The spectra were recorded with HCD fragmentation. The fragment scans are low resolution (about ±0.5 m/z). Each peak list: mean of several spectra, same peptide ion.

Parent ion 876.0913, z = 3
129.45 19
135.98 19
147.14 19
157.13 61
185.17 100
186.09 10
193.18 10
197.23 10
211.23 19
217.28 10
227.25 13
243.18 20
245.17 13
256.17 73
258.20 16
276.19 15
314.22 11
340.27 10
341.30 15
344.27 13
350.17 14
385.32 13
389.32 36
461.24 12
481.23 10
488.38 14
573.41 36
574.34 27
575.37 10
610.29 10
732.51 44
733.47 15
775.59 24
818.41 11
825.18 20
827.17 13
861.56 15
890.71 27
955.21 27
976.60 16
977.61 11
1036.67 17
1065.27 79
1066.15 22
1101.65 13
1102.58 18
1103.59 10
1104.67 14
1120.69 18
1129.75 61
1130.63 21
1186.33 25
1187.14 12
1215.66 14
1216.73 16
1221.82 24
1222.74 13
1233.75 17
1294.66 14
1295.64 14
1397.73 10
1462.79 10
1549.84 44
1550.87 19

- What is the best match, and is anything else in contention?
  LAALEGYEMVSNDEKDEPFVLEK
Confidence: 99%

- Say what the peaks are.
  Y immonium = 135.98 | y1 = 147.14 | a2 = 157.13 | b2 = 185.17 | b3 = 256.17 | y2-H2O = 258.20 | y2 = 276.19 | a4 = 341.30 | y3 = 389.32 | y4 = 488.38 | y6 = 732.51 | y6 M+1 = 733.47 | y13^2 = 775.59 | y14^2 = 825.18 | y7 = 861.56 | y15^2 = 890.71 | y16^2 = 955.21 | y8 = 976.60 | y8 M+1 = 977.61 | y17^2 = 1036.67 | y18^2 = 1065.27 | y9 = 1104.67 | y19-H2O^2 = 1120.69 | y19^2 = 1129.75 | y20^2 = 1186.33 | y10-H2O = 1215.66 | y10-NH3 = 1216.73 | y21^2 = 1221.82 | y10 = 1233.75 | y12 = 1462.79 | y13 = 1549.84 | y13 M+1 = 1550.87

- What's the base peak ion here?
  The m/z 185.17 peak is b2, meaning the first 2 residues (LA), charge 1+.

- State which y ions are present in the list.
  y1, y2, y3, y4, y6, y7, y8, y9, y10, y12, y13, y14, y15, y16, y17, y18, y19, y20 and y21.

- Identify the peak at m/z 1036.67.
  The peak at m/z 1036.67 comes from y17^2, that is, the last 17 residues (YEMVSNDEKDEPFVLEK), charge 2+.

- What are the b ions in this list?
  b2 and b3.